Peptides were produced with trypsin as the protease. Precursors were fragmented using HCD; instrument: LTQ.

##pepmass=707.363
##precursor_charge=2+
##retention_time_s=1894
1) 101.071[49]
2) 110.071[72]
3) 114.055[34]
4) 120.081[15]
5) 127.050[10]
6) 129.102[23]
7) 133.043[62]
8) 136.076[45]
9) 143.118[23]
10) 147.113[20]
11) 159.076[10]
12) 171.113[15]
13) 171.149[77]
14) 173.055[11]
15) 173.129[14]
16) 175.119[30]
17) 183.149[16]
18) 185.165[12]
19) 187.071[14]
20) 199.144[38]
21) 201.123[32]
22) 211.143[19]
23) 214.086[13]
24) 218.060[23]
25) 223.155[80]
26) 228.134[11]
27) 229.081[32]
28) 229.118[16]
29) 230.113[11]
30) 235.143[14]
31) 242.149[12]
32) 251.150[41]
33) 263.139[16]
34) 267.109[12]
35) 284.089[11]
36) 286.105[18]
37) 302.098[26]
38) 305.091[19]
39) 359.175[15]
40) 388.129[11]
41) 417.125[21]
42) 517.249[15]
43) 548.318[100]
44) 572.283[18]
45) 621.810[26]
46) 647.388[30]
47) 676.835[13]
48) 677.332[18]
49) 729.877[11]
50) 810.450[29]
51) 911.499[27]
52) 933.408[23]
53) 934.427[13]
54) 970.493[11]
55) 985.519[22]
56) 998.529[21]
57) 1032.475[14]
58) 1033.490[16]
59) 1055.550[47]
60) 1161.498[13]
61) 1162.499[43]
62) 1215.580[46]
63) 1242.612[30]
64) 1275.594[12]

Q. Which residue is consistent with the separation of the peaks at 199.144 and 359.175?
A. Gap of 160.031 observed, consistent with residue mass 160.031 for cysteine (C) with carbamidomethylation.

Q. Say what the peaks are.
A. 175.119 y1, 548.318 y4, 647.388 y5, 810.450 y6, 911.499 y7, 998.529 y8, 1055.550 y9, 1215.580 y10, 199.144 b2, 359.175 b3, 171.149 a2, 305.091 int C[Carbamidomethyl]GS, 133.043 Imm-C(cam), 136.076 Imm-Y

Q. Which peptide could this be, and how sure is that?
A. VVC[Carbamidomethyl]GSTYVPIYR
Reliability: firm

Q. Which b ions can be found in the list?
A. b2 and b3.

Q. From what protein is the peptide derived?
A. Coatomer subunit alpha-1 (At1g62020, Q94A40), residues 1159 to 1170; the same sequence is also encoded elsewhere (other genes: 3).

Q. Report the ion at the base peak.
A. m/z 548.318, ion y4, the last 4 residues (PIYR), charge 1+.